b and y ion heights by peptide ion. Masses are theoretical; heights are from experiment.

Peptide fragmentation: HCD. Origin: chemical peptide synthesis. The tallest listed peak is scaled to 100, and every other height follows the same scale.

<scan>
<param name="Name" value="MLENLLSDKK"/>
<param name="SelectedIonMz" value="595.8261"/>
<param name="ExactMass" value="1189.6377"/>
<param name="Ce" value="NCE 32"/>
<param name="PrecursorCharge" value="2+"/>
<mz>147.113 245.132 275.208 374.174 390.235 409.243 473.764 477.267 488.217 530.306 590.351 601.301 703.435 714.385 817.478 916.444 946.520 1059.604</mz>
<intensity>20 77 53 18 11 3 16 44 12 33 53 15 22 3 52 2 100 28</intensity>
<label>"y1" "b2" "y2" "b3" "y3" "y7++" "y8++" "y4" "b4" "y9++" "y5" "b5" "y6" "b6" "y7" "b8" "y8" "y9"</label>
</scan>

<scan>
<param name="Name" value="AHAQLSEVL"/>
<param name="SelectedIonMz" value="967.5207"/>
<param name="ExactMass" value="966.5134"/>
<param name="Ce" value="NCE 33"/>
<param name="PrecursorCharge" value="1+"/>
<mz>209.103 231.170 280.140 408.199 521.283 608.315 737.358 836.426 896.484</mz>
<intensity>100 4 80 86 56 18 33 17 4</intensity>
<label>"b2" "y2" "b3" "b4" "b5" "b6" "b7" "b8" "y8"</label>
</scan>

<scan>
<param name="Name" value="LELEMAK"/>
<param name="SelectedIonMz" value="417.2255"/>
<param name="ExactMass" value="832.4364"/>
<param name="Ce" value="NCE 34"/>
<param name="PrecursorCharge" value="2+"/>
<mz>147.113 218.150 243.134 349.190 478.233 591.317 720.360</mz>
<intensity>32 54 100 60 26 69 40</intensity>
<label>"y1" "y2" "b2" "y3" "y4" "y5" "y6"</label>
</scan>

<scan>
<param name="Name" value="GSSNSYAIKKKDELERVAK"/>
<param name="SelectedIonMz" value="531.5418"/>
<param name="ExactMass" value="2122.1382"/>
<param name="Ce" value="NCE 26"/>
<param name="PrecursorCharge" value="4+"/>
<mz>145.061 147.113 422.748 448.605 486.300 509.979 518.775 544.309 564.333 593.344 608.356 631.358 659.685 660.369 672.404 689.380 728.946 764.464 845.996 889.512</mz>
<intensity>16 4 3 2 1 4 7 3 11 24 3 33 1 100 3 2 2 4 2 3</intensity>
<label>"b2" "y1" "y7++" "y11+++" "y12+++" "y13+++" "b10++" "y9++" "y14+++" "y15+++" "y10++" "y16+++" "b18+++" "y17+++" "y11++" "y18+++" "y12++" "y13++" "y14++" "y15++"</label>
</scan>

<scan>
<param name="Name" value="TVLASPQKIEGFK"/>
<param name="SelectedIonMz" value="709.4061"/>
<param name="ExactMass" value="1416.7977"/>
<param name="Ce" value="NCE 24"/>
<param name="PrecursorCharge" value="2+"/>
<mz>147.113 201.123 294.181 314.207 351.203 385.245 472.277 473.771 480.245 517.287 552.806 593.329 609.348 636.353 658.882 697.388 721.424 849.483 938.567 946.536 1033.568 1067.609 1104.605 1124.631 1217.689 1271.699</mz>
<intensity>10 44 5 29 16 15 8 6 6 10 14 4 100 1 7 2 3 2 5 49 37 11 37 5 24 4</intensity>
<label>"y1" "b2" "y2" "b3" "y3" "b4" "b5" "y8++" "y4" "y9++" "y10++" "y5" "y11++" "b12++" "y12++" "b7" "y6" "y7" "b9" "y8" "y9" "b10" "y10" "b11" "y11" "b12"</label>
</scan>

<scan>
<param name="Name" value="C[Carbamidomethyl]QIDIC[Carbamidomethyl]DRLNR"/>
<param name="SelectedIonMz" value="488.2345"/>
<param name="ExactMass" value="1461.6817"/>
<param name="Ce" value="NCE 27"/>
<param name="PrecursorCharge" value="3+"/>
<mz>175.119 279.677 289.096 402.181 417.206 473.748 517.208 531.261 558.347 587.803 651.833</mz>
<intensity>3 5 16 2 9 31 2 55 1 100 14</intensity>
<label>"y1" "y4++" "b2" "b3" "y6++" "y7++" "b4" "y8++" "y4" "y9++" "y10++"</label>
</scan>

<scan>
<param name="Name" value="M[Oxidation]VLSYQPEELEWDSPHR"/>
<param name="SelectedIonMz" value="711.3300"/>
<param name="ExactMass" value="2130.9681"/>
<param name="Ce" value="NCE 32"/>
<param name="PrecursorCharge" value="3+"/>
<mz>175.119 205.119 247.111 248.635 306.148 312.178 360.195 399.188 409.231 447.227 496.263 520.251 610.291 611.290 697.820 738.349 761.850 797.369 926.411 943.439 964.444 1039.496 1093.487 1168.538 1297.581 1394.634</mz>
<intensity>41 3 64 7 4 6 63 11 35 15 100 3 8 53 38 27 2 75 57 4 3 30 7 26 10 67</intensity>
<label>"y1" "y3++" "b2" "y4++" "y5++" "y2" "b3" "y6++" "y3" "b4" "y4" "y8++" "b5" "y5" "y11++" "b6" "y12++" "y6" "y7" "y15++" "b8" "y8" "b9" "y9" "y10" "y11"</label>
</scan>

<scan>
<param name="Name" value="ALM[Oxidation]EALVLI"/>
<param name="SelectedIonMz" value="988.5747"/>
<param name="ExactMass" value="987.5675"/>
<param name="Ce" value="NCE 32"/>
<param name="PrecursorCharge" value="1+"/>
<mz>185.128 245.186 332.164 461.206 532.244 645.328 744.396 857.480</mz>
<intensity>10 4 26 69 100 65 24 2</intensity>
<label>"b2" "y2" "b3" "b4" "b5" "b6" "b7" "b8"</label>
</scan>

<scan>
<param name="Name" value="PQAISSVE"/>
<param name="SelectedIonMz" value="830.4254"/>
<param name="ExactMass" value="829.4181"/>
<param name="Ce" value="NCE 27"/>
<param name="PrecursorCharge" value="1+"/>
<mz>226.119 247.129 297.156 334.161 410.240 421.193 497.272 534.277 584.304 605.314 683.372 733.373</mz>
<intensity>35 3 100 1 80 4 27 7 20 7 24 3</intensity>
<label>"b2" "y2" "b3" "y3" "b4" "y4" "b5" "y5" "b6" "y6" "b7" "y7"</label>
</scan>